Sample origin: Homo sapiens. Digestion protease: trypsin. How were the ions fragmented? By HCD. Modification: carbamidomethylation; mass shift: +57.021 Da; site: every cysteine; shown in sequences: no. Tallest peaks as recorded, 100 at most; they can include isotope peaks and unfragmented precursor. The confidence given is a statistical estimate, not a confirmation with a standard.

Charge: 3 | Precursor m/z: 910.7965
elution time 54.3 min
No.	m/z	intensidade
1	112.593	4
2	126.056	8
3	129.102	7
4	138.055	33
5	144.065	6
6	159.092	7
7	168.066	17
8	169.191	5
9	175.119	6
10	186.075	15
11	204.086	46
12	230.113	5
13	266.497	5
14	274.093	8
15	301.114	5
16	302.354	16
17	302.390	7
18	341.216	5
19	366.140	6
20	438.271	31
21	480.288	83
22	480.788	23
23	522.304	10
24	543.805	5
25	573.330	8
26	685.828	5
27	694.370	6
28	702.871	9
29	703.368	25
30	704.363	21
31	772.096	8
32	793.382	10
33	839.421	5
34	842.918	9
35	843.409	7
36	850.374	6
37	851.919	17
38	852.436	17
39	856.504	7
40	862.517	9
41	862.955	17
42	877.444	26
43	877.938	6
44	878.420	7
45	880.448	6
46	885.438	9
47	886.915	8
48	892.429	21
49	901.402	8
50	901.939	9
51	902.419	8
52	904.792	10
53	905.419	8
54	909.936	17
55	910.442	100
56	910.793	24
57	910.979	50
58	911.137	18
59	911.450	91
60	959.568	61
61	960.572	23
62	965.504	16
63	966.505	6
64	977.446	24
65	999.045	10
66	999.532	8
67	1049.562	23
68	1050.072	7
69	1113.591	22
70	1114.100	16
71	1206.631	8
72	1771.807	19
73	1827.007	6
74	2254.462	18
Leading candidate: GSSSWQTSRPPAQGASWPPQAKPPPK [0.90]
Calculated mass: 2729.3674 Da | Source protein: Cyclin-G-associated kinase (GAK, O14976) | Precursor neutral mass: 2729.368 Da | Order not fixed by the main ion series: G1-S4, S8-R9, P10-Q13, G14-S16, P19-K22, P24-K26
Peak labels: 129.102 -> y1-H2O, 159.092 -> imm(W), 301.114 -> b4-H2O, 341.216 -> y3, 438.271 -> y4, 480.288 -> y9++, 480.788 -> y9++ 13C, 522.304 -> internal-PPQAK, 573.330 -> y10++, 685.828 -> b13++, 793.382 -> b16++, 862.517 -> y8, 904.792 -> precursor-H2O+++, 910.793 -> precursor+++, 959.568 -> y9, 960.572 -> y9 13C, 977.446 -> b9, 999.045 -> y19++, 1049.562 -> y20++, 1050.072 -> y20++ 13C, 1113.591 -> y21++, 1114.100 -> y21++ 13C, 1206.631 -> y22++, 1771.807 -> b17